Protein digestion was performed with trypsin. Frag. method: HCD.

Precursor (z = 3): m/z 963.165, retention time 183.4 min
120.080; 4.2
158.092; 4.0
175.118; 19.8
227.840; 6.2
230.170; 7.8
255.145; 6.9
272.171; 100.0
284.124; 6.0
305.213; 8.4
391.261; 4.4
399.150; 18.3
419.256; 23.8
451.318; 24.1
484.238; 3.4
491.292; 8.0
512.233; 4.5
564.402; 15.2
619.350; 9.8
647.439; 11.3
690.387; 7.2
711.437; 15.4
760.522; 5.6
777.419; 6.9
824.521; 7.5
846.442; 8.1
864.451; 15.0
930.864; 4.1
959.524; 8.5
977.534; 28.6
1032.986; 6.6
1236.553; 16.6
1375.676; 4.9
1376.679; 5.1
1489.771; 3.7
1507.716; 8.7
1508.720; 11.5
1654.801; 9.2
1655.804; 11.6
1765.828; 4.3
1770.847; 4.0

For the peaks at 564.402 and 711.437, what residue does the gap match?
Observed 147.035, residue mass 147.035, matched to methionine (M) with oxidation.

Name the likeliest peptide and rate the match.
[+304.2071]-WQASSLPADDLC[+57.0215]TENAIM[+15.9949]LK[+304.2071] (99%)

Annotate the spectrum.
int(PAD) 284.124, whole tag 305.213, int(PADD) 399.150, y1 451.318, b1 491.292, int(PADDL) 512.233, y2 564.402, b2 619.350, y3-CH4SO 647.439, b3 690.387, y3 711.437, y4-CH4SO 760.522, b4 777.419, y4 824.521, b5-H2O 846.442, b5 864.451, b6-H2O 959.524, b6 977.534, b10 1375.676, b10 isotope 1376.679

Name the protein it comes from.
Cytoplasmic dynein 1 heavy chain 1 (DYNC1H1, Q14204), residues 3562 to 3581.

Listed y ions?
y1, y2, y3 and y4.

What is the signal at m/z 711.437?
The ion at m/z 711.437 is y3, corresponding to the last 3 residues (MLK), charge 1+.

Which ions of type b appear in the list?
b1, b2, b3, b4, b5, b6 and b10.